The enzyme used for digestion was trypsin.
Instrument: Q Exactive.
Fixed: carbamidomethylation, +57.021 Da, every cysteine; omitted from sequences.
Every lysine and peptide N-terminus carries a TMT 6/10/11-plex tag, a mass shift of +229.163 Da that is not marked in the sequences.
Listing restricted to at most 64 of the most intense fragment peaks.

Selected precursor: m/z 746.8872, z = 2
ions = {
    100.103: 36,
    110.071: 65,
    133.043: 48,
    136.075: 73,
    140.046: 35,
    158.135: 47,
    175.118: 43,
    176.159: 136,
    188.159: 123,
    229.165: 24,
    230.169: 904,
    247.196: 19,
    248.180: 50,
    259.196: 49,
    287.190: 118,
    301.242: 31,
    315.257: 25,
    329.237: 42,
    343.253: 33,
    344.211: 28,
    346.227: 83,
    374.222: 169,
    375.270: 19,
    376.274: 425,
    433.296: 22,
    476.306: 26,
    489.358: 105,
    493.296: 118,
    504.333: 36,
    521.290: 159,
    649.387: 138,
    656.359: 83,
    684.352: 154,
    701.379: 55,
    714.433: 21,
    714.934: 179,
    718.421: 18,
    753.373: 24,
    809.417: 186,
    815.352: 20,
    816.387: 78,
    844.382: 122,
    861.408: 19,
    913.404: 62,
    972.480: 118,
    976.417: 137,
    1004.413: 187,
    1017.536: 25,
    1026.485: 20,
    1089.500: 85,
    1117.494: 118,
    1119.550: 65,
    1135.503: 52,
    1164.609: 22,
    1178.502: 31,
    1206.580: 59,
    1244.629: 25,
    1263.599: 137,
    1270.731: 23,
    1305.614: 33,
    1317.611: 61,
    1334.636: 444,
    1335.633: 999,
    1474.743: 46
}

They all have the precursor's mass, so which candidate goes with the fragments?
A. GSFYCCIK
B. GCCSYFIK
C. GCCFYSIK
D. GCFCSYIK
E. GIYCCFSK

A. Count the b and y ions that match: 14 for A, 6 for B, 6 for C, 6 for D and 4 for E.

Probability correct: 0.99
Ions assigned: {"376.274": "y1", "489.358": "y2", "649.387": "y3", "809.417": "y4", "972.480": "y5", "1119.550": "y6", "1206.580": "y7", "287.190": "b1", "374.222": "b2", "521.290": "b3", "684.352": "b4", "844.382": "b5", "1004.413": "b6", "1117.494": "b7", "259.196": "a1", "346.227": "a2", "493.296": "a3", "656.359": "a4", "816.387": "a5", "976.417": "a6", "1089.500": "a7", "133.043": "imm(C(cam))", "136.075": "imm(Y)", "230.169": "tag ion"}